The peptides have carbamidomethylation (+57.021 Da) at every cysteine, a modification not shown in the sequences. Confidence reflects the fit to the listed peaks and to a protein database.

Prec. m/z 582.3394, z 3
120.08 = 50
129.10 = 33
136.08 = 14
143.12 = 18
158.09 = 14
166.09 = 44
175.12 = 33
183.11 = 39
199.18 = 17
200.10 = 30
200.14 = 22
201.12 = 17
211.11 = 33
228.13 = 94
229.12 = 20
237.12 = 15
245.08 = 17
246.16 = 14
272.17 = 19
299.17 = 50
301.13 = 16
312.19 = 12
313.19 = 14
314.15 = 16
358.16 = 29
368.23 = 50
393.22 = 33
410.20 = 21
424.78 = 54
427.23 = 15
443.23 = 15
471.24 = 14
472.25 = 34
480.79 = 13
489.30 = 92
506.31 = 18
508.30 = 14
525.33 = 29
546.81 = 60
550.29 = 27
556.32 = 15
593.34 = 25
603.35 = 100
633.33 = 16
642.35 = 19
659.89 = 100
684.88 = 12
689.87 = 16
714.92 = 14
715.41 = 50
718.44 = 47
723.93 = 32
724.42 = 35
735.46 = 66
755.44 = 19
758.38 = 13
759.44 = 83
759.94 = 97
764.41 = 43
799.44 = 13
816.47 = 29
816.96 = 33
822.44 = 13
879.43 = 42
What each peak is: 175.12 is y1 +R, 272.17 is y2 +P, 525.33 is y4 +PR, 735.46 is y6 +PL, 368.23 is y6 2+, 424.78 is y7 2+ +L, 489.30 is y8 2+ +E, 546.81 is y9 2+ +D, 603.35 is y10 2+ +I, 659.89 is y11 2+ +L, 723.93 is y12 2+ +Q, 759.44 is y13 2+ +A, 816.47 is y14 2+ +N, 228.13 is b2 +LN, 299.17 is b3 +A, 427.23 is b4 +Q, 158.09 is y1-NH3, 508.30 is y4-NH3, 718.44 is y6-NH3, 714.92 is y12-H2O 2+, 715.41 is y12-NH3 2+, 211.11 is b2-NH3, 410.20 is b4-NH3, 200.14 is a2, 200.10 is int AQ, 201.12 is int ID-CO, 229.12 is int ID, 245.08 is int DE, 313.19 is int AQL, 314.15 is int NAQ, 358.16 is int IDE, 471.24 is int LIDE, 724.42 is y12 2+ iso1, 759.94 is y13 2+ iso1, 816.96 is y14 2+ iso1
Candidates, best first:
1. LNAQLIDELPLPRPR (prob. 0.99)
Elemental formula: C78H133N23O22; Matched intensity: 69%; Backbone bonds with an ion: 12 of 14; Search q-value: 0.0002; Source protein: NAD-specific glutamate dehydrogenase (gdh, O53203); Location: 773-787; Observed mass: 1743.996 Da

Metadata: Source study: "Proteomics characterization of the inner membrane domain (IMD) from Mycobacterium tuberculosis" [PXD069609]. The sample was obtained from Mycobacterium tuberculosis TBR27. Sample details: material: inner membrane domain fraction; medium: Middlebrook 7H9 with OADC. The proteins had been digested by trypsin. The instrument was Q Exactive.